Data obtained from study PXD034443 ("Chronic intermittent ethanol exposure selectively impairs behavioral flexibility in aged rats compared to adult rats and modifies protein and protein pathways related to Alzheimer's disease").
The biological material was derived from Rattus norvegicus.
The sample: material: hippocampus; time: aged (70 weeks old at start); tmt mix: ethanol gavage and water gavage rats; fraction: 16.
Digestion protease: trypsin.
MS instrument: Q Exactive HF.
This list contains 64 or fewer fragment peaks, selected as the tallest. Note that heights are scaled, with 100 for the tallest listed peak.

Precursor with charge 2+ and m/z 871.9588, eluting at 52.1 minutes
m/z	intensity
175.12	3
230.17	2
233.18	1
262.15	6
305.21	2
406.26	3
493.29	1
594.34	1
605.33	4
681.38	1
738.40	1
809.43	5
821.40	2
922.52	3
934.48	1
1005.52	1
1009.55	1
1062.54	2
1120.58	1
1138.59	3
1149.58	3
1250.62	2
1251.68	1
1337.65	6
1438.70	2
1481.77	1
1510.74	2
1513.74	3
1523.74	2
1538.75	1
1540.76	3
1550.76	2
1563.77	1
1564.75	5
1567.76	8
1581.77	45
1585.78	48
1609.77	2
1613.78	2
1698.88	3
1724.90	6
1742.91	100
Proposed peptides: {"(+304.21)-TSTSGAISELTESR": "high, 99%"}
Modified residues: a TMTpro tag on the N-terminus
Molecular formula: C65[13C]7H124N18[15N]2O29
Theoretical neutral mass: 1741.9019 Da
Mass error: +0.7 ppm
Share of listed intensity explained: 53%
Cleavages seen: 12 of 13
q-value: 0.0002
Organism: Rattus norvegicus
Stretches of unproven order: T11-E12
Peak annotations:
y1: 175.12
y2: 262.15
y5: 605.33
y7: 821.40
y8: 934.48
y9: 1005.52
y10: 1062.54
y11: 1149.58
y12: 1250.62
y13: 1337.65
b1: 406.26
b2: 493.29
b3: 594.34
b4: 681.38
b5: 738.40
b6: 809.43
b7: 922.52
b8: 1009.55
b9: 1138.59
b10: 1251.68
b12: 1481.77
b9-H2O: 1120.58
parent: 1742.91
tag ion: 305.21